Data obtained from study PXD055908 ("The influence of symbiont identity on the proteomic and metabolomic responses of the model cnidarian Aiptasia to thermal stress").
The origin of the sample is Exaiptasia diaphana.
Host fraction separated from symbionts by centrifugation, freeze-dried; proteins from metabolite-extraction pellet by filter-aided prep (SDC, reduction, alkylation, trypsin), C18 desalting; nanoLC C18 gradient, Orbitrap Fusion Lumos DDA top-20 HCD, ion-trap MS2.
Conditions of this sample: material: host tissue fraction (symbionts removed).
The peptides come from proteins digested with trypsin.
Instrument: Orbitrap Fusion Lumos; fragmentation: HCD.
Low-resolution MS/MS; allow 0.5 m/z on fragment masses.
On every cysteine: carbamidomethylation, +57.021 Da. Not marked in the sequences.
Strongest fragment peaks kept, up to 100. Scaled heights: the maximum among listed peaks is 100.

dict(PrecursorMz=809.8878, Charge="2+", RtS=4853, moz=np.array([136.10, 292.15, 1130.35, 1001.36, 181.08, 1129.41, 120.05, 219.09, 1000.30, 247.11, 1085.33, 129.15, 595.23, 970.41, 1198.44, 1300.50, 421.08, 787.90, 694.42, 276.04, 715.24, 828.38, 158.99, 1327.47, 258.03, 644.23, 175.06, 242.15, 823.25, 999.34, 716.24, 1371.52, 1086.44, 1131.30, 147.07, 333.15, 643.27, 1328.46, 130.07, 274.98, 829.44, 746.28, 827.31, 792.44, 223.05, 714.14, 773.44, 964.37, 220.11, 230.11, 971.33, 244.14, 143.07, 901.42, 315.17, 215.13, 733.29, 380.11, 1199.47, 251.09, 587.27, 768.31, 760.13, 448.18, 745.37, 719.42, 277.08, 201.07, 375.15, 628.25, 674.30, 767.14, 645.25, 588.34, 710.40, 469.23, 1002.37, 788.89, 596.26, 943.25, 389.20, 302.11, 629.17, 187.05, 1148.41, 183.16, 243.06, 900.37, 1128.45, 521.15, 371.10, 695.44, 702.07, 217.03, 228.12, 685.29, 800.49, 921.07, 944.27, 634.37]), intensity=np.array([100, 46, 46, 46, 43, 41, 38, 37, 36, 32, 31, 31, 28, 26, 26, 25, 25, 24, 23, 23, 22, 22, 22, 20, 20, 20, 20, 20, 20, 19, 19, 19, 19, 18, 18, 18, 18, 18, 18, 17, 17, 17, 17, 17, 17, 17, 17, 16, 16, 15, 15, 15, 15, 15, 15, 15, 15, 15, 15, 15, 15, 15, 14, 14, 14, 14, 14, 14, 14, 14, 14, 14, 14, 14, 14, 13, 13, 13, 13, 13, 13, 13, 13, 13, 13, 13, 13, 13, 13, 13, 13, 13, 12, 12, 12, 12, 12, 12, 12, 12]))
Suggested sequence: YQELDFEVFDSVK (0.99)
PTMs: none
Formula: C75H107N15O25
Calculated mass: 1617.7563 Da
Precursor error: +3.0 ppm
Backbone bonds with an ion: 10 of 12
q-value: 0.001
Order not shown by the fragments: Y1-Q2, S11-V12
Marked peaks:
b2	292.15
immonium F	120.05
y9	1085.33
y1-18	129.15
y5	595.23
y8	970.41
y10	1198.44
b3	421.08
y6	694.42
y11	1327.47
y7	823.25
y9+i	1086.44
y1	147.07
y3	333.15
y11+i	1328.46
b2-17	274.98
y8+i	971.33
y3-18	315.17
y10+i	1199.47
y4	448.18
y5+i	596.26
y6+i	695.44
y2-18	228.12